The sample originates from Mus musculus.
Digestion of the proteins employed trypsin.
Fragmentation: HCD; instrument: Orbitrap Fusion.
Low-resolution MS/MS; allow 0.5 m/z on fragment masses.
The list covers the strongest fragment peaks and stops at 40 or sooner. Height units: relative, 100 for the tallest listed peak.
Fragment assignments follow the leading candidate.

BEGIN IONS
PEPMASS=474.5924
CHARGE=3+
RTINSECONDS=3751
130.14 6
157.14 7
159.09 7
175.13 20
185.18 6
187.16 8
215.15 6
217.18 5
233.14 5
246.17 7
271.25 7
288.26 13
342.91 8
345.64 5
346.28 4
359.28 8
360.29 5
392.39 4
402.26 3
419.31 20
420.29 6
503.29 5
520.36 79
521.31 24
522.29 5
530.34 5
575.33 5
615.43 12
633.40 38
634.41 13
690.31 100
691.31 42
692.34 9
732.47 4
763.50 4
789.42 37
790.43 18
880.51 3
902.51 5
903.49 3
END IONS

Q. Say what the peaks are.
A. 175.13 (y1 +R), 288.26 (y2 +L), 419.31 (y3 +M), 520.36 (y4 +T), 633.40 (y5 +L), 732.47 (y6 +V), 575.33 (b5), 690.31 (b6 +D), 345.64 (b6++), 789.42 (b7 +V), 902.51 (b8 +L), 157.14 (y1-H2O), 271.25 (y2-NH3), 402.26 (y3-NH3), 503.29 (y4-NH3), 615.43 (y5-H2O or b11-H2O++), 420.29 (y3 iso1), 521.31 (y4 iso1), 634.41 (y5 iso1), 691.31 (b6 iso1), 790.43 (b7 iso1), 903.49 (b8 iso1)

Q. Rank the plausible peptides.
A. VRSMTDVLTMLR
P(correct): 0.99

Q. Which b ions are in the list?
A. b5, b6, b7 and b8.